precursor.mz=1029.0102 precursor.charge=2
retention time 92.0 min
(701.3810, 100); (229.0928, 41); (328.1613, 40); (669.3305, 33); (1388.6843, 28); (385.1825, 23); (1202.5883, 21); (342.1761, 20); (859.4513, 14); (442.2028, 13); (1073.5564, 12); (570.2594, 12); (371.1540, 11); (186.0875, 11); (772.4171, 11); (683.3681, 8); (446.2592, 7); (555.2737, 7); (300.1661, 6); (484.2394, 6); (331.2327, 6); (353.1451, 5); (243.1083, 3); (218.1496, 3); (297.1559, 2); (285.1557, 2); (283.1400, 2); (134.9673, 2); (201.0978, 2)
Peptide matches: {"[Carbamyl]-GQVGGQVSVEVDSAPGTDLAK": "probable, 90%"}
Modified residues: carbamylation on the N-terminus
Molecular formula: C85H141N25O34
Theoretical neutral mass: 2056.0073 Da
Intensity explained: 95%
Bonds covered: 13 of 20
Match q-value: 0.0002
Protein match: Keratin, type I cytoskeletal 19 (KRT19, P08727)
Protein's organism: Homo sapiens
Measured neutral mass: 2056.006 Da
Residues the ladder does not order: G1-Q2, S8-V9, E10-D12, P15-T17, A20-K21
Peak labels:
* 218.1496 = y2
* 331.2327 = y3
* 446.2592 = y4
* 701.3810 = y7
* 772.4171 = y8
* 859.4513 = y9
* 1202.5883 = y12
* 1388.6843 = y14
* 229.0928 = b2
* 328.1613 = b3
* 385.1825 = b4
* 442.2028 = b5
* 570.2594 = b6
* 669.3305 = b7
* 683.3681 = y7-18
* 201.0978 = a2
* 300.1661 = a3
* 186.0875 = GQ internal
* 243.1083 = GGQ internal
* 285.1557 = QVG internal
* 342.1761 = QVGG internal
* 371.1540 = DSAP internal
* 484.2394 = PGTDL internal
* 555.2737 = PGTDLA internal

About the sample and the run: Source species: Homo sapiens. The enzyme used for digestion was trypsin. The mass spectrometer was Q Exactive.